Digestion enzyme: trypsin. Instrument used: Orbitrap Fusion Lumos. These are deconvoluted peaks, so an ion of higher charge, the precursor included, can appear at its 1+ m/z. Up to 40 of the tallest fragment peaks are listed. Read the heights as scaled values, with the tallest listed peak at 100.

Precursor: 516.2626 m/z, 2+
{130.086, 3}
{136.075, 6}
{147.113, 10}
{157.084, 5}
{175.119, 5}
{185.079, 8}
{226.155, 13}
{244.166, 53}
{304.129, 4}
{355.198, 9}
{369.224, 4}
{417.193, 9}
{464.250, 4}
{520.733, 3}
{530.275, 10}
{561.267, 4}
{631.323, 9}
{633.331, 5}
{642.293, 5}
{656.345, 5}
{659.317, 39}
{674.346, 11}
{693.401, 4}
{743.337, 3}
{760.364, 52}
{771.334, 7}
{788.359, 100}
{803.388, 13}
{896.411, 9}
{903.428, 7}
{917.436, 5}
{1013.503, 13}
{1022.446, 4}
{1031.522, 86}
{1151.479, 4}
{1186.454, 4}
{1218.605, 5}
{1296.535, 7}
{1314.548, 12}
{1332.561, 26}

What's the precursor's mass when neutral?
1030.511 Da, which is the difference m/z − 1.00728 multiplied by 2.

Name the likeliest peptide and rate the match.
RMEIEEPK - high, 99%

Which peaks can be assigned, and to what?
y1 147.113, y2 244.166, b3 417.193, b4 530.275, b5 659.317, b6 788.359, y1-NH3 130.086, y2-H2O 226.155, y3-H2O 355.198, b5-NH3 642.293, b6-NH3 771.334, a5 631.323, a6 760.364, precursor 1031.522

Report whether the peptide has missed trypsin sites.
1 missed, following R1.

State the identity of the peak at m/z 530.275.
m/z 530.275 is b4: the first 4 residues (RMEI), charge 1+.

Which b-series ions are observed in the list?
b3, b4, b5 and b6.

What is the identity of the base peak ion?
The signal at m/z 788.359 corresponds to b6, namely the first 6 residues (RMEIEE), charge 1+.